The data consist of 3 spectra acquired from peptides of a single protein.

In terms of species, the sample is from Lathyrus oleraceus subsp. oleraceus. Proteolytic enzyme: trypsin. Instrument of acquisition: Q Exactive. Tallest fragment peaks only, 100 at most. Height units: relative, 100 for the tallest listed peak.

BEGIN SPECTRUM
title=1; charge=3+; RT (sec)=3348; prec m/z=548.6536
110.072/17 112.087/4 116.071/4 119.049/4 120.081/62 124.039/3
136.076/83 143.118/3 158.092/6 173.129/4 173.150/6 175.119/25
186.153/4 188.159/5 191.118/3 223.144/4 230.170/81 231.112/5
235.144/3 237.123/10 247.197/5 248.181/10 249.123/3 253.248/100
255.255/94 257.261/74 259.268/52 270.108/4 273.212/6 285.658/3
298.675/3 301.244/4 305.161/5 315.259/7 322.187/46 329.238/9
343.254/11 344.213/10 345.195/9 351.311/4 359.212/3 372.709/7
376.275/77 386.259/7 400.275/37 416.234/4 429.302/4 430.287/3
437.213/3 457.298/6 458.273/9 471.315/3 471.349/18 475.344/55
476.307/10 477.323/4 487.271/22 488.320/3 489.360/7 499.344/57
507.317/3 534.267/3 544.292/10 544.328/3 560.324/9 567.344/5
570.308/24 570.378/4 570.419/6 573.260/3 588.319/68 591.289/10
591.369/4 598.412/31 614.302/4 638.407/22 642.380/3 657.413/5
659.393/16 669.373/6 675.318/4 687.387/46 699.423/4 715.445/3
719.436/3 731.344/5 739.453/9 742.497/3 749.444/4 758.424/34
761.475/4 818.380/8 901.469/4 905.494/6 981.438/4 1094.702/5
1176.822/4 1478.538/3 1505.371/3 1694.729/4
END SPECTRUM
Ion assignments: y1+ = 376.28 | y2+ = 475.34 | y3+ = 638.41 | y4+ = 739.45 | b1+ = 359.21 | b2+ = 416.23 | b3+ = 487.27 | b4+ = 588.32 | b5+ = 687.39 | b6+ = 758.42 | b7+ = 905.49 | b4-H2O+ = 570.31 | b5-H2O+ = 669.37 | a4+ = 560.32 | a5+ = 659.39 | imm. F = 120.08 | imm. Y = 136.08 | whole tag = 230.17
Sequence: [TMT6plex]-EGATVAFTYVK[TMT6plex] (0.99)

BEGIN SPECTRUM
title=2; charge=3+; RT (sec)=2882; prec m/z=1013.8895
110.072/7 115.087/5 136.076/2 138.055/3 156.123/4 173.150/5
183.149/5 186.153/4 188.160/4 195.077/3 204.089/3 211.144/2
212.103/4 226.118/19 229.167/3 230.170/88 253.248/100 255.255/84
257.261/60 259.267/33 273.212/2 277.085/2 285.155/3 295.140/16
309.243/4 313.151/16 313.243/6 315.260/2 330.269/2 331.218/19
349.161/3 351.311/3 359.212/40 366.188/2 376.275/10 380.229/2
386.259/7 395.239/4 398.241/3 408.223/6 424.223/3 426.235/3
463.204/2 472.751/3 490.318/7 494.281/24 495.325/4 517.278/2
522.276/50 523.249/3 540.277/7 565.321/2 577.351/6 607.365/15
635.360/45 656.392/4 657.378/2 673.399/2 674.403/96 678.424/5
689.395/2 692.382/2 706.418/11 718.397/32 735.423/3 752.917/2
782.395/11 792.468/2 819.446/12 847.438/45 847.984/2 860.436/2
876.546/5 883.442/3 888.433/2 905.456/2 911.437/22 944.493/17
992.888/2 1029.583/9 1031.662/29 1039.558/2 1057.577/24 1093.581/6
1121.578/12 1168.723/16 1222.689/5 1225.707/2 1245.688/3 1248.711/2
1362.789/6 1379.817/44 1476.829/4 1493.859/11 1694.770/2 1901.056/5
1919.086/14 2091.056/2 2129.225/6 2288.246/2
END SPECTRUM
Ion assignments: y1+ = 376.28 | y2+ = 490.32 | y3+ = 577.35 | y4+ = 674.40 | y5+ = 1031.66 | y6+ = 1168.72 | y8+ = 1379.82 | y9+ = 1493.86 | y13+ = 1919.09 | y15+ = 2129.23 | b1+ = 359.21 | b2+ = 522.28 | b3+ = 635.36 | b4+ = 782.40 | b5+ = 911.44 | b7+ = 1121.58 | y4-H2O+ = 656.39 | y4-NH3+ = 657.38 | y8-NH3+ = 1362.79 | y9-NH3+ = 1476.83 | b4-CH4SO+ = 718.40 | b5-CH4SO+ = 847.44 | b6-CH4SO+ = 944.49 | b7-CH4SO+ = 1057.58 | a1+ = 331.22 | a2+ = 494.28 | a3+ = 607.37 | a5+ = 883.44 | a7+ = 1093.58 | internal PL-CO = 183.15 | internal PL = 211.14 | internal NP = 212.10 | internal PQ = 226.12 | internal M[Oxidation]E = 277.09 | internal PQS-H2O = 295.14 | internal PQS = 313.15 | internal PNH = 349.16 | internal LPQS = 426.24 | internal NPNH = 463.20 | internal HK[TMT6plex] = 495.33 | internal PQSIN = 540.28 | internal PNHK[TMT6plex] = 706.42 | imm. H = 110.07 | imm. Y = 136.08 | whole tag = 230.17
Sequence: [TMT6plex]-EYLM[Oxidation]EPLPQSINPNHK[TMT6plex]PSNK[TMT6plex] (0.99)

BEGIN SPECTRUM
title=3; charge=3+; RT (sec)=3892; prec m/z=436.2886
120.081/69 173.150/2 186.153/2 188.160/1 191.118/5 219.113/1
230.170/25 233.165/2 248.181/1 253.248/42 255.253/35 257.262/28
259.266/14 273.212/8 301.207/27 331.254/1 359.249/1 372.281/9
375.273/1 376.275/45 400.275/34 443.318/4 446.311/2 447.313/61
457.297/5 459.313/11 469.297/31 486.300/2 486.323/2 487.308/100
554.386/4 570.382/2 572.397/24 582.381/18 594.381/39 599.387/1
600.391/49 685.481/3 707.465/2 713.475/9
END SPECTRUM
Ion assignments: y1+ = 376.28 | y2+ = 447.31 | y3+ = 594.38 | y4+ = 707.47 | b1+ = 301.21 | b2+ = 400.28 | b3+ = 487.31 | b4+ = 600.39 | b5+ = 713.48 | y1-NH3+ = 359.25 | b3-H2O+ = 469.30 | b4-H2O+ = 582.38 | a1+ = 273.21 | a2+ = 372.28 | a3+ = 459.31 | a4+ = 572.40 | a5+ = 685.48 | internal FA-CO = 191.12 | internal FA = 219.11 | imm. F = 120.08 | whole tag = 230.17
Sequence: [TMT6plex]-AVSLIFAK[TMT6plex] (0.99)

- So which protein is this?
  NADPH-dependent aldehyde reductase 1 (KIW84_040221, A0A9D4X4R2, Pisum sativum).

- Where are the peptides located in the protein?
  EYLMEPLPQSINPNHKPSNK (20-39), AVSLIFAK (57-64), EGATVAFTYVK (65-75).

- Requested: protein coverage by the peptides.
  13% of the sequence (39 out of 293 residues).